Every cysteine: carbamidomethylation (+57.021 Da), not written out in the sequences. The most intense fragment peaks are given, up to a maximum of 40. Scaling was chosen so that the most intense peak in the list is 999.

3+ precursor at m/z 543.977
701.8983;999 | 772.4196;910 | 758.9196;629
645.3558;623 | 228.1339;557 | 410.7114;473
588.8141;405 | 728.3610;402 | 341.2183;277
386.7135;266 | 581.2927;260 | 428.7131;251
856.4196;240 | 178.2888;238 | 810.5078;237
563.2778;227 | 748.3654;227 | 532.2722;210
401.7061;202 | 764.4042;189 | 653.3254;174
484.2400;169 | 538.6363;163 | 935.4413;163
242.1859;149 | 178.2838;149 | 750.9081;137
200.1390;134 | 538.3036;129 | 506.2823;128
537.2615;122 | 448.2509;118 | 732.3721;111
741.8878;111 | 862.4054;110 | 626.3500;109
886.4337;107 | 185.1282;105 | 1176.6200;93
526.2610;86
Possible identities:
1) INLILKDEKDTTAR (prob. 99%)
Modifications: none
Formula: C70H124N20O24
Intensity explained: 57%
Cleavages seen: 9 of 13
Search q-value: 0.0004
Organism: Escherichia coli
Precursor neutral mass: 1628.909 Da
Residues whose order the peaks leave open: E8-K9, T11-R14
Fragment matches: [(701.8983, "y12^2"), (758.9196, "y13^2"), (645.3558, "y11^2"), (228.1339, "b2"), (410.7114, "y7^2"), (588.8141, "y10^2"), (341.2183, "b3"), (810.5078, "b7"), (563.2778, "y5"), (532.2722, "y9^2"), (401.7061, "y7-H2O^2"), (538.6363, "prec-NH3^3 M+1"), (935.4413, "y8"), (242.1859, "int LK"), (200.1390, "a2"), (538.3036, "prec-NH3^3"), (506.2823, "y13^3"), (448.2509, "y4"), (1176.6200, "y10")]

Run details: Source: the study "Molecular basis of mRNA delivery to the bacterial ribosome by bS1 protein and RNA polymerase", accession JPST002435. The biological source of the sample is Escherichia coli. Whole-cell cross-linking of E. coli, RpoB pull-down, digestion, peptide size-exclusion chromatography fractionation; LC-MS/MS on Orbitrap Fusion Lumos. Recorded for this sample: fraction: peptide SEC fraction 11. Protease: trypsin. The mass spectrometer used for acquisition was Orbitrap Fusion Lumos.